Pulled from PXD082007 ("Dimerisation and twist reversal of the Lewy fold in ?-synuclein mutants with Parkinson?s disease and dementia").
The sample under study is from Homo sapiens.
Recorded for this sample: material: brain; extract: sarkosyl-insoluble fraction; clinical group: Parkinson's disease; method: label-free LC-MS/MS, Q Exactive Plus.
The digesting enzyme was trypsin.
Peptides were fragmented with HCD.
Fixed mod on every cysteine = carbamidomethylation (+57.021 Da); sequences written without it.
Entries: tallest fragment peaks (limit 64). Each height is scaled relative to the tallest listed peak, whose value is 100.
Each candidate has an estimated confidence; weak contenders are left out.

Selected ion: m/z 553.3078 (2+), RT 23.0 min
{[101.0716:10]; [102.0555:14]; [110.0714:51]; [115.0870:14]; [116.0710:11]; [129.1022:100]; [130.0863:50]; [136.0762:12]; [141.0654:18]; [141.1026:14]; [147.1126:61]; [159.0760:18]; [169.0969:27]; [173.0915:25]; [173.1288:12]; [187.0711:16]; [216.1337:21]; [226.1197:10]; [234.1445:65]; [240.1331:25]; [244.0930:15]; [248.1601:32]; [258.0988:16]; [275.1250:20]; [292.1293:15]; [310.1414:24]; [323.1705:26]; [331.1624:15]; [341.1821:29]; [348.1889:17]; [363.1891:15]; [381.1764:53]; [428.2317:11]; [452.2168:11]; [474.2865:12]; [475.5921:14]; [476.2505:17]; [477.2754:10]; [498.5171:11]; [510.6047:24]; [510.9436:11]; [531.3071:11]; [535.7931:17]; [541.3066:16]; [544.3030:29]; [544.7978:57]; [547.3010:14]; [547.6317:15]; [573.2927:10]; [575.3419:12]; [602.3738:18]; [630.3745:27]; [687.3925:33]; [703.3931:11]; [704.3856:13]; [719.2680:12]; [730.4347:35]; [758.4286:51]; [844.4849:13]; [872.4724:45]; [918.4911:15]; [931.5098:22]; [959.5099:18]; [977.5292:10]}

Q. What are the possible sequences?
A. RFVAGVGANSK
Conf.: 0.99
Other possibilities: none

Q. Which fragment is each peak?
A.
129.1022 → y_1-18
130.0863 → y_1-17
147.1126 → y_1
216.1337 → y_2-18
234.1445 → y_2
331.1624 → y_3-17
348.1889 → y_3
428.2317 → b_9-17^2
474.2865 → b_4
476.2505 → y_5
531.3071 → b_5
544.3030 → precursor-18^2
544.7978 → precursor-17^2
630.3745 → b_6
687.3925 → b_7
730.4347 → a_8
758.4286 → b_8
844.4849 → a_9
872.4724 → b_9
931.5098 → y_10-18
959.5099 → b_10
Probable second peptide in the scan: ADGGTQVIDTK, 2+, precursor 552.78. Ions: b_2 187.0711, b_3 244.0930, y_2 248.1601, y_3 363.1891, y_5 575.3419, y_9 918.4911